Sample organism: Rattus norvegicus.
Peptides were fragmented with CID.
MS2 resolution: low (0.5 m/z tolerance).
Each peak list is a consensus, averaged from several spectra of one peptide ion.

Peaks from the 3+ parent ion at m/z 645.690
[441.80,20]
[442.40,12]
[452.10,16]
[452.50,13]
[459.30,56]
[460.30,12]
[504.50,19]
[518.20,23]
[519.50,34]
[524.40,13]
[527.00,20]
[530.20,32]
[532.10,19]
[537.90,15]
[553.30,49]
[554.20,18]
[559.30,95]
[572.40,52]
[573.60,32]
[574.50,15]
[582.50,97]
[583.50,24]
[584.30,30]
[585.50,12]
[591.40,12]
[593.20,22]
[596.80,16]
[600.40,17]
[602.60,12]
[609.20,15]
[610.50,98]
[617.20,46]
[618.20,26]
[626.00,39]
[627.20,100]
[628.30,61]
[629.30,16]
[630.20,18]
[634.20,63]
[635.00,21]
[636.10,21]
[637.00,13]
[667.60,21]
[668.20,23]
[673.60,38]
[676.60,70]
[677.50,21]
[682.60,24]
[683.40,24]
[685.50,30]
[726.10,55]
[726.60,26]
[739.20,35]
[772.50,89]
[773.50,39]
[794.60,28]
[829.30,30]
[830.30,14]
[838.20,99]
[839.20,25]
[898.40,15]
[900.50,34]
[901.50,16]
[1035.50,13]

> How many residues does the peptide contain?
It has 17 residues.

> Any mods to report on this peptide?
The answer is no.

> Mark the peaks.
y4 = 459.30 | y4 isotope = 460.30 | y9++ = 519.50 | y14+++ = 530.20 | y15+++ = 559.30 | y5 = 572.40 | b10++ = 582.50 | b5 = 584.30 | b11++ = 626.00 | y11++ = 627.20 | y12++ = 676.60 | b12++ = 682.60 | b6 = 683.40 | y6 = 685.50 | y13++ = 726.10 | b13++ = 739.20 | y7 = 772.50 | y7 isotope = 773.50 | y14++ = 794.60 | y15++ = 838.20 | y8 = 900.50 | y8 isotope = 901.50 | b9 = 1035.50

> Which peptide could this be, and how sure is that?
FLSHVVSQHQSLLGNIR, probability 99%

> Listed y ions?
y4, y5, y6, y7, y8, y9, y11, y12, y13, y14 and y15.